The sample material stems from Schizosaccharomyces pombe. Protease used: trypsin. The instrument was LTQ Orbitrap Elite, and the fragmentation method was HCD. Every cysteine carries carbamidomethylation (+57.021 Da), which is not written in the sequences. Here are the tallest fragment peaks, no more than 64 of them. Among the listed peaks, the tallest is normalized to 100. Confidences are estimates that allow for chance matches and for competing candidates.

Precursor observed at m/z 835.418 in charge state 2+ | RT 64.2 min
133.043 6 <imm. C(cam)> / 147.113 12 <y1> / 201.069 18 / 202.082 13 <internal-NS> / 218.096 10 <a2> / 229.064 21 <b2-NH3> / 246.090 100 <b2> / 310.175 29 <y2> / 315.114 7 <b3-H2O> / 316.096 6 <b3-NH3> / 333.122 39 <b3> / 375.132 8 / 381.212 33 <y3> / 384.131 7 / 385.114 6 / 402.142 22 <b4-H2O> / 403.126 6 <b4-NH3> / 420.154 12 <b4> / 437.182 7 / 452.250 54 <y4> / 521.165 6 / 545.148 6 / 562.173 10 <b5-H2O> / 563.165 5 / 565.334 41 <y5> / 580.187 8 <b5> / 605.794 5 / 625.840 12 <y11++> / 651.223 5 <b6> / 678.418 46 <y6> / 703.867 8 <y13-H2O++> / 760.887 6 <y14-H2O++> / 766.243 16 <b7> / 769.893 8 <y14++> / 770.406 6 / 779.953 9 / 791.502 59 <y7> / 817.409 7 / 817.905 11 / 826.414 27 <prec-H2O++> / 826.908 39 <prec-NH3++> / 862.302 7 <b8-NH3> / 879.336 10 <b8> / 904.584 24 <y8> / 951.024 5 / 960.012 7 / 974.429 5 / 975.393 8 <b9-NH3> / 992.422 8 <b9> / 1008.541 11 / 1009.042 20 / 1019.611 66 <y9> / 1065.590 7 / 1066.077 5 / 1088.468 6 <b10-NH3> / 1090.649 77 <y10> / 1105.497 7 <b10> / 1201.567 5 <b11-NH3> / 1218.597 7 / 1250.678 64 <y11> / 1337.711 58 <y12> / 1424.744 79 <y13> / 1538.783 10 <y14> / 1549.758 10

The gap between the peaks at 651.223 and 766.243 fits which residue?
Taking the difference yields 115.020, in agreement with aspartate (D), residue mass 115.027.

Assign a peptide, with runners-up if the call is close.
MNSSCADILLLAAYK
Estimated probability: 0.99
Next best: none found

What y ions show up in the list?
y1, y2, y3, y4, y5, y6, y7, y8, y9, y10, y11, y12, y13 and y14.

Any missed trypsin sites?
None.

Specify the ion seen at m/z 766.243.
m/z 766.243: b7, the first 7 residues (MNSSCAD), charge 1+.